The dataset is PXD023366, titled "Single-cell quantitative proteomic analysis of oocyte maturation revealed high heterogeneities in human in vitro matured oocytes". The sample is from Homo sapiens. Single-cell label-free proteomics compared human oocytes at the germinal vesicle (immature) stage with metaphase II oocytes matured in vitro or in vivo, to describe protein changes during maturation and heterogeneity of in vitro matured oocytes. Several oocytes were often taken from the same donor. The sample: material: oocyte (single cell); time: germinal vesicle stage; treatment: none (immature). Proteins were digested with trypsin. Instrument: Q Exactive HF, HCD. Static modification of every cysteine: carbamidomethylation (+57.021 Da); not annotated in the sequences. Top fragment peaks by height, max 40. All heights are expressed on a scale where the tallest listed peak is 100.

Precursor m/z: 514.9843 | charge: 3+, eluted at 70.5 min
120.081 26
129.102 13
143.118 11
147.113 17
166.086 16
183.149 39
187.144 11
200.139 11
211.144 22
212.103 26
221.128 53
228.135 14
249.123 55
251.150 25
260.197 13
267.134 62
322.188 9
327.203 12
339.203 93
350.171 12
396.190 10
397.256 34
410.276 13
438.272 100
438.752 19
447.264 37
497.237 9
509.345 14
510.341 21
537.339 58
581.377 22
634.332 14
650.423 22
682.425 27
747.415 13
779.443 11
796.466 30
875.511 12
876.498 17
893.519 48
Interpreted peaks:
y1	147.113
y2	260.197
y3	397.256
y4	510.341
y5	581.377
y6	682.425
y7	796.466
y8	893.519
y8 2+	447.264
b2	211.144
b3	339.203
b4	438.272
b5	537.339
b6	650.423
y1-H2O	129.102
y7-NH3	779.443
y8-H2O	875.511
y8-NH3	876.498
y8-NH3 2+	438.752
a2	183.149
a4	410.276
a5	509.345
int(QV-CO)	200.139
int(PN)	212.103
int(QV)	228.135
int(LH)	251.150
int(ALH)	322.188
int(QVV)	327.203
int(PNTALH)	634.332
Best match: PLQVVLPNTALHLK, firm, 99%
Modifications: none
Molecular formula: C72H123N19O18
Monoisotopic mass: 1541.9293 Da
Error: +1.1 ppm
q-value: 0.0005
Protein match: Major vault protein (MVP, Q14764)
Precursor neutral mass: 1541.931 Da
Cleavage: one end was not made by the enzyme
Stretches of unproven order: P1-L2